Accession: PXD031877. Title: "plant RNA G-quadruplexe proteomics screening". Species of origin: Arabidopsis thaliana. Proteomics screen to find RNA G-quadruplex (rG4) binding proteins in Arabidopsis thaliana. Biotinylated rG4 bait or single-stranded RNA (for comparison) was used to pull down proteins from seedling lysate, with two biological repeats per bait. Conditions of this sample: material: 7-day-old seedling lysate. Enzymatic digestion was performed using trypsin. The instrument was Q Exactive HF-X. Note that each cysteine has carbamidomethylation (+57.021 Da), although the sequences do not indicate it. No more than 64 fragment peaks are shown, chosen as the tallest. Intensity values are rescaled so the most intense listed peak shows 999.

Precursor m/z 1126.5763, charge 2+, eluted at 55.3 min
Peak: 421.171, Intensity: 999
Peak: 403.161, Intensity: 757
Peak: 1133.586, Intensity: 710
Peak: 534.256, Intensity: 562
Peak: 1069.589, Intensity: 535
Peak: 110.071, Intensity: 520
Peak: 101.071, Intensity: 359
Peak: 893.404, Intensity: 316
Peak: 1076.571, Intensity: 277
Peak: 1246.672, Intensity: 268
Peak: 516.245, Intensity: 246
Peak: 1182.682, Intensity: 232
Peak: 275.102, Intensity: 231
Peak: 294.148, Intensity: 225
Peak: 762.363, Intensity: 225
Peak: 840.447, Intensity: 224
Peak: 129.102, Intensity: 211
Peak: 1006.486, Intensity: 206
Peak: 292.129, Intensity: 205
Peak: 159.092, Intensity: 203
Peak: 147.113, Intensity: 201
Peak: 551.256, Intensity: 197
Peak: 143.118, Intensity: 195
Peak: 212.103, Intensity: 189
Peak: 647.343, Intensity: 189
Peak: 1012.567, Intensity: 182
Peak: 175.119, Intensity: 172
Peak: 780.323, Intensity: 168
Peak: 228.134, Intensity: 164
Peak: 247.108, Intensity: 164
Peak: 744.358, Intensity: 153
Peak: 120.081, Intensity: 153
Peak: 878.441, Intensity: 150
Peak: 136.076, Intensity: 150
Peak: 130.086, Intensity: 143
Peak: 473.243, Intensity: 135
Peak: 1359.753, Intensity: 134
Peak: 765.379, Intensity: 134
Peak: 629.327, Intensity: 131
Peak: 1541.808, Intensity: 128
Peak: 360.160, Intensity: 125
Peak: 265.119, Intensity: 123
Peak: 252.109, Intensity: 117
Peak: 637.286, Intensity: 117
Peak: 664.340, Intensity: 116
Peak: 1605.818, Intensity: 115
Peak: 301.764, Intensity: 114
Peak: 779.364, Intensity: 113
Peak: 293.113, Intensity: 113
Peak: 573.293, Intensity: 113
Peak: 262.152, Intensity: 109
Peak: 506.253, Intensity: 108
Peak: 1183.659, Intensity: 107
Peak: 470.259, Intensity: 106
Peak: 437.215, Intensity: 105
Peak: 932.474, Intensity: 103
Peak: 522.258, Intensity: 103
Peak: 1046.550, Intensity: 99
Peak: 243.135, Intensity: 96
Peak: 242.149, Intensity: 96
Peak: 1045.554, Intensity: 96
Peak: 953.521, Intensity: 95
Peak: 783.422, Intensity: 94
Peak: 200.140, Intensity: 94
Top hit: EYQIIDMLIGPTLKDEVM(ox)K
Chance of being right: 0.90
Theoretical neutral mass: 2251.1480 Da; Intensity explained: 66%; Cleavages seen: 14 of 18; Precursor neutral mass: 2251.138 Da
Fragment annotation: y1 147.113 | y2 294.148 | y4 522.258 | y5 637.286 | y6 765.379 | y9 1076.571 | y10 1133.586 | y11 1246.672 | y12 1359.753 | y14 1605.818 | b2 293.113 | b3 421.171 | b4 534.256 | b5 647.343 | b6 762.363 | b7 893.404 | b8 1006.486 | y1-H2O 129.102 | y1-NH3 130.086 | y9-CH4SO 1012.567 | y10-CH4SO 1069.589 | b2-H2O 275.102 | b3-H2O 403.161 | b4-H2O 516.245 | b5-H2O 629.327 | b6-H2O 744.358 | a2 265.119 | int QI 242.149 | int YQ 292.129 | int IDM 360.160 | int QIID 470.259 | int IIDM 473.243 | immonium Q 101.071 | immonium Y 136.076